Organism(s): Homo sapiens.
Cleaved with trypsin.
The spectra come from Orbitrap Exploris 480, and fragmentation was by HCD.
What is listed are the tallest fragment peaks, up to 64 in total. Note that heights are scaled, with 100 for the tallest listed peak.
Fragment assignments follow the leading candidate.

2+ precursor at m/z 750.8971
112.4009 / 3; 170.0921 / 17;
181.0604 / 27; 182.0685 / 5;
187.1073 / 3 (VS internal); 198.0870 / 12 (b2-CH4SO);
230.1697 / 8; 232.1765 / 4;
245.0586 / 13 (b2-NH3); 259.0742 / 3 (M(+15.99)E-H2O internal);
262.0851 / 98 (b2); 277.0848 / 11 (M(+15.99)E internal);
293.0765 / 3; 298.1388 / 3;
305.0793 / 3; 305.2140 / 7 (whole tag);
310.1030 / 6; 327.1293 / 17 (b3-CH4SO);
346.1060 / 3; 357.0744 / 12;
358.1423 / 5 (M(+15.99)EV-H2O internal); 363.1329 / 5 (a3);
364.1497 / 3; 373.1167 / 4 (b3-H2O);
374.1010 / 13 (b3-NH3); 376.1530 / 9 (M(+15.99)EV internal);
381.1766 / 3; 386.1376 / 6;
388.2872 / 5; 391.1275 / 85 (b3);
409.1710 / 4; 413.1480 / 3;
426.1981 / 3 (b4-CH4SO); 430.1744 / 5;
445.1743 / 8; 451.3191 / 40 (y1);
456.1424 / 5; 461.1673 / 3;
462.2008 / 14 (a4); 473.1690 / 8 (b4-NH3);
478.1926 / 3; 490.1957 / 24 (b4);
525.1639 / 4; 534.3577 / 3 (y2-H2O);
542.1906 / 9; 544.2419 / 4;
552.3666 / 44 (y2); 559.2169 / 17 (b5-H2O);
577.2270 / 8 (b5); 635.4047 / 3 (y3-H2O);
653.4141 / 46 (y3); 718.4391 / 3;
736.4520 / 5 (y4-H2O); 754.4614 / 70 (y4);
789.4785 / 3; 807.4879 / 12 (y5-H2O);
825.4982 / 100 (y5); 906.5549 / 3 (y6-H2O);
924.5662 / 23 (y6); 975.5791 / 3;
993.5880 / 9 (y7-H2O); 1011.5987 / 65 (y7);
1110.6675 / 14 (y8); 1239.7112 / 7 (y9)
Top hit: NM(+15.99)EVSVATTTK(+304.21) (99%)
Modified residues: oxidation on M2 and a TMTpro tag on K11 | Calculated mass: 1499.7826 Da | Explained intensity: 83% | Backbone bonds with an ion: 9 of 10 | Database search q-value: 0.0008 | Protein's organism: Homo sapiens | Precursor neutral mass: 1499.780 Da